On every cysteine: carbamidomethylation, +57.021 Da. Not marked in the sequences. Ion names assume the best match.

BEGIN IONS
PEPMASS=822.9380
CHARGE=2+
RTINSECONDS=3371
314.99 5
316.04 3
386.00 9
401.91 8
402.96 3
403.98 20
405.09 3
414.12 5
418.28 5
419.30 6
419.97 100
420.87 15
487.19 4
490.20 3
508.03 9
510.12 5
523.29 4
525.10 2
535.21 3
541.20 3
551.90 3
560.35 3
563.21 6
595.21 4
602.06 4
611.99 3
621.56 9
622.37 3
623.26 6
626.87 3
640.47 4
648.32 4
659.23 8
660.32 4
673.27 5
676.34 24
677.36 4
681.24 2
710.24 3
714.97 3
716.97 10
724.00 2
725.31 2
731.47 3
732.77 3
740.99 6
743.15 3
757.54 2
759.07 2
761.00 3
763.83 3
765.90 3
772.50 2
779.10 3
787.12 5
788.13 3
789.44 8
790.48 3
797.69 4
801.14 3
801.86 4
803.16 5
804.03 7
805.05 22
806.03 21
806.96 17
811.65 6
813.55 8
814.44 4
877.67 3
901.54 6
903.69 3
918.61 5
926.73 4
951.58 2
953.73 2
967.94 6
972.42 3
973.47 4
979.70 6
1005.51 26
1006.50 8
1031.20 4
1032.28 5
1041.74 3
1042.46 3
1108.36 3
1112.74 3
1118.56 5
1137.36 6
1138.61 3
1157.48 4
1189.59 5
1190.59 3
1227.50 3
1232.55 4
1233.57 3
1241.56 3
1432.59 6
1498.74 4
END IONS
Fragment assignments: 418.28 [y4]; 789.44 [y7]; 918.61 [y8]; 1005.51 [y9]; 1118.56 [y10]; 1232.55 [y11]; 716.97 [y13^2]; 640.47 [b6]; 1227.50 [b11]; 1498.74 [b14]; 623.26 [b6-NH3]; 790.48 [y7 iso1]; 1006.50 [y9 iso1]; 1233.57 [y11 iso1]
Sequence: IVAENLSEEEITGLK (very strong, 99%)
Modified residues: none | Molecular formula: C71H121N17O27 | Calculated monoisotopic mass: 1643.8618 Da | Intensity explained: 15% | Neutral mass: 1643.861 Da | Residues whose order the peaks leave open: I1-V2, A3-E4, E9-I11, T12-L14

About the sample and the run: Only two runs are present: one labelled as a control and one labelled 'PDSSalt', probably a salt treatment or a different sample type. Peptides were generated by digestion with trypsin. Peptides were fragmented with CID. Fragment masses are of low resolution, good to about 0.5 m/z.